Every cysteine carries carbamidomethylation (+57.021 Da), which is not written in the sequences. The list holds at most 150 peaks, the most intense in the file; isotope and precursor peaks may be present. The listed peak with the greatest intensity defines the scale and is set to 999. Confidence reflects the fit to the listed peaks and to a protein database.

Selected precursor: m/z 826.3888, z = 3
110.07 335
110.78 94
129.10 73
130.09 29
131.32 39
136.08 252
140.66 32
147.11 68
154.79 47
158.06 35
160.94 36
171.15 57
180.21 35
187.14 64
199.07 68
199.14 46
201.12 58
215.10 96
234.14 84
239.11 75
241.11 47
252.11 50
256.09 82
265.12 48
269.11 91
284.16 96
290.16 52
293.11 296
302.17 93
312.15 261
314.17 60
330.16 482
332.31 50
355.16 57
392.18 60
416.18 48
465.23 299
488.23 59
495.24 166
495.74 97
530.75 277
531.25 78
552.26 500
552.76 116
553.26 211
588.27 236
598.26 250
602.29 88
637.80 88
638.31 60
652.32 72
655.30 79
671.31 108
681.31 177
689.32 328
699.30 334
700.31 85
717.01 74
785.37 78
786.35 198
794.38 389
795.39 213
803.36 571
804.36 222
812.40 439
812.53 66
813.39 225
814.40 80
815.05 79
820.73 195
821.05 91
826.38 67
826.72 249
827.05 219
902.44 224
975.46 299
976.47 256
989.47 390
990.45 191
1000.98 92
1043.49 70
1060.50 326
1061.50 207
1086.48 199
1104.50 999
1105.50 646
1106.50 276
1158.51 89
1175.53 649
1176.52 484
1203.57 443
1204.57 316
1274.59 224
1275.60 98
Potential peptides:
1. [+42.0106]-SSLMHTIYEVVDASVNHSSGSSK: 99%
PTMs: acetylation on the N-terminus | Chemical formula: C104H165N29O39S | Precursor error: -3.8 ppm | Backbone bonds with an ion: 17 of 22 | Species: Homo sapiens | Measured neutral mass: 2476.145 Da | Order not fixed by the main ion series: S1-L3, M4-H5, S19-S21
Annotation:
  147.11 y(1)
  234.14 y(2)
  465.23 y(5)
  552.26 y(6)
  689.32 y(7)
  803.36 y(8)
  902.44 y(9)
  989.47 y(10)
  495.24 y(10)²⁺
  1060.50 y(11)
  530.75 y(11)²⁺
  1175.53 y(12)
  588.27 y(12)²⁺
  1274.59 y(13)
  637.80 y(13)²⁺
  330.16 b(3)
  598.26 b(5)
  699.30 b(6)
  812.40 b(7)
  975.46 b(8)
  488.23 b(8)²⁺
  1104.50 b(9)
  1203.57 b(10)
  602.29 b(10)²⁺
  129.10 y(1)-H2O
  130.09 y(1)-NH3
  671.31 y(7)-H2O
  785.37 y(8)-H2O
  786.35 y(8)-NH3
  1043.49 y(11)-NH3
  1158.51 y(12)-NH3
  199.07 b(2)-H2O
  312.15 b(3)-H2O
  681.31 b(6)-H2O
  794.38 b(7)-H2O
  1086.48 b(9)-H2O
  302.17 a(3)
  820.73 precursor-NH3³⁺
  171.15 internal-VV-CO
  199.14 internal-VV
  201.12 internal-SL
  215.10 internal-VD
  239.11 internal-HT
  241.11 internal-MH-CO
  252.11 internal-NH
  265.12 internal-YE-CO
  269.11 internal-MH
  293.11 internal-YE
  314.17 internal-VVD
  110.07 immonium H
  136.08 immonium Y
  495.74 y(10)²⁺+i
  531.25 y(11)²⁺+i
  553.26 y(6)+i
  638.31 y(13)²⁺+i
  700.31 b(6)+i
  795.39 b(7)-H2O+i
  804.36 y(8)+i
  976.47 b(8)+i
  1061.50 y(11)+i
  1105.50 b(9)+i
  1106.50 b(9)+2i
  1176.52 y(12)+i
  1204.57 b(10)+i
  1275.60 y(13)+i

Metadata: The sample comes from Homo sapiens. Fragmentation was carried out by HCD.